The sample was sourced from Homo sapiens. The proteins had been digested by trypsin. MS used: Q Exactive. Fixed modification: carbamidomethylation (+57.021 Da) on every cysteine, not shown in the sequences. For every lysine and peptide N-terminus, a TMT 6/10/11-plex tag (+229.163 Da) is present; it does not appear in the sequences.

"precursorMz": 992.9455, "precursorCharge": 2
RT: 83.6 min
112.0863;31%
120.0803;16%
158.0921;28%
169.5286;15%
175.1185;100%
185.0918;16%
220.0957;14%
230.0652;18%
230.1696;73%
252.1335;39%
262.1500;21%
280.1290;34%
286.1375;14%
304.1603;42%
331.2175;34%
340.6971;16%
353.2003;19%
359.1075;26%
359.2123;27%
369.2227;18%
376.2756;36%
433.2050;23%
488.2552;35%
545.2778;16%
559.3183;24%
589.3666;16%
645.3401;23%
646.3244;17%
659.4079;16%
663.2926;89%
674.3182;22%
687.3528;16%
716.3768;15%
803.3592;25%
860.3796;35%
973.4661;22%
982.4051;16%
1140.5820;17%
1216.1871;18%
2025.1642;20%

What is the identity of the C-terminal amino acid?
That is arginine (R).

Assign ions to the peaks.
- imm(R-NH3), 112.0863
- imm(F), 120.0803
- y1-NH3, 158.0921
- y1, 175.1185
- whole tag, 230.1696
- y2, 304.1603
- a1, 331.2175
- b1, 359.2123
- y3, 433.2050
- b2, 488.2552
- b3, 545.2778
- a4, 646.3244
- y5, 663.2926
- b4, 674.3182
- b5, 803.3592
- b6, 860.3796
- b7, 973.4661

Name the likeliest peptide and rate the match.
1. EEGEEGISFDTEEER, probability 99%

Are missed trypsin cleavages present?
No site was missed.

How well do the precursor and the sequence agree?
The calculated m/z is 992.9447, so the error is +0.8 ppm.

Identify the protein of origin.
Pre-mRNA-splicing factor ATP-dependent RNA helicase PRP16 (DHX38, Q92620), residues 298 to 312.